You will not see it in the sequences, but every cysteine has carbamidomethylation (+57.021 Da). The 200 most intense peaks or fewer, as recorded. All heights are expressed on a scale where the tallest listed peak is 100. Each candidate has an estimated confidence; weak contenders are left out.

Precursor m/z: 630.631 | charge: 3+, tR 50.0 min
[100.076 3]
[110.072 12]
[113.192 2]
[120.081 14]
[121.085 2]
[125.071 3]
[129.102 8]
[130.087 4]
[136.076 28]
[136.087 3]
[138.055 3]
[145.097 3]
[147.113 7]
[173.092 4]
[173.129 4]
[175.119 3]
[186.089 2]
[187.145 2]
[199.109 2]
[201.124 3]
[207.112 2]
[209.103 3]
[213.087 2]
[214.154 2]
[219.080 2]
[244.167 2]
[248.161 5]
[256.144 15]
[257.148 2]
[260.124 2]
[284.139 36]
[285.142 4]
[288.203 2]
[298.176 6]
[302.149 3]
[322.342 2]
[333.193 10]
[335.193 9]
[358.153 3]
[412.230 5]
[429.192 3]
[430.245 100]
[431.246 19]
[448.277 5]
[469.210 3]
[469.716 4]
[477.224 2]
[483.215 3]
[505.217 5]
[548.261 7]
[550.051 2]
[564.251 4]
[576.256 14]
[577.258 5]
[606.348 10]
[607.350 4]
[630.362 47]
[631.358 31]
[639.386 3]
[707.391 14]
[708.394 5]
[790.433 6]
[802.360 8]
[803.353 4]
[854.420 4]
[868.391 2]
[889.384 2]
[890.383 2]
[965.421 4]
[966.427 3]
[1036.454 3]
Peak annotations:
  147.11 y(1) +K
  248.16 y(2) +T
  335.19 y(3) +S
  448.28 y(4) +L
  606.35 y(6) +GT
  707.39 y(7) +T
  854.42 y(8) +M(ox)
  505.22 b(4)
  576.26 b(5) +A
  802.36 b(7) +PE
  965.42 b(8) +Y
  483.22 b(8) 2+
  1036.45 b(9) +A
  129.10 y(1)-H2O
  130.09 y(1)-NH3
  790.43 y(8)-CH4SO
  477.22 a(4)
  548.26 a(5)
  260.12 internal TGT
  358.15 internal GYH
  429.19 internal GYHA
  110.07 H immonium
  120.08 F immonium
  136.08 Y immonium
  121.09 F immonium 13C
  577.26 b(5) 13C
  607.35 y(6) 13C
  708.39 y(7) 13C
  966.43 b(8) 13C
Best match: FGYHAPEYAM(ox)TGTLSTK
Confidence: firm, 99%
Modifications: oxidation on M10; Backbone bonds with an ion: 11 of 16; Organism: Arabidopsis thaliana

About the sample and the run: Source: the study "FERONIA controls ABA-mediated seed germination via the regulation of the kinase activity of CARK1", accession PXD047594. Organism: Arabidopsis thaliana. Conditions of this sample: material: immunoprecipitated protein; extract: immunoprecipitation, tryptic digest. The sample was digested using trypsin. Precursors were fragmented using HCD; instrument: Q Exactive HF.